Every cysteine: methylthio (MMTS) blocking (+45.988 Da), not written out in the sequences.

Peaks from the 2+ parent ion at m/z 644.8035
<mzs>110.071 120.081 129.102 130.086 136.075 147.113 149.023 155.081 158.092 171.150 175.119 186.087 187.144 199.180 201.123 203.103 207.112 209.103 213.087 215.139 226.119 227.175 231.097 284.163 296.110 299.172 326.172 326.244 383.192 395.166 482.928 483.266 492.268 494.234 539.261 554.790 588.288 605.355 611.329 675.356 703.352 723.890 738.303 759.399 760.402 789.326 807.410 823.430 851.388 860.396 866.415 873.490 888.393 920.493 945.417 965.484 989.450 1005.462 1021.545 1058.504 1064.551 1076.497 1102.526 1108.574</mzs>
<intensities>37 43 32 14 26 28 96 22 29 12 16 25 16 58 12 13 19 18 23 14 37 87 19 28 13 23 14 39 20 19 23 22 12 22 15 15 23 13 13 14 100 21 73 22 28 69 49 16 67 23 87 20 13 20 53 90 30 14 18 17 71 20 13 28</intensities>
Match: ETIGVGSYSVCK
P(correct): 0.99
Molecular formula: C54H89N13O19S2
Bonds covered: 6 of 11
Protein match: Ribosomal protein S6 kinase alpha-1 (Rps6ka1, Q63531)
Location: 422-433
Species: Rattus norvegicus
Stretches of unproven order: E1-T2, G6-V10
Peaks accounted for:
- y1-18, 129.10
- y1-17, 130.09
- Y immonium, 136.08
- y1, 147.11
- a2, 203.10
- b2-18, 213.09
- b2, 231.10
- y2, 296.11
- b3-18, 326.17
- b4-18, 383.19
- y7^2, 395.17
- y7, 789.33
- y8, 888.39
- y9, 945.42
- y10, 1058.50

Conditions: Sample: Rattus norvegicus. Sample conditions: strain: BXH6 recombinant inbred; material: liver; genotype: wild type. The protease used was trypsin. Instrument: Orbitrap Exploris 480, HCD.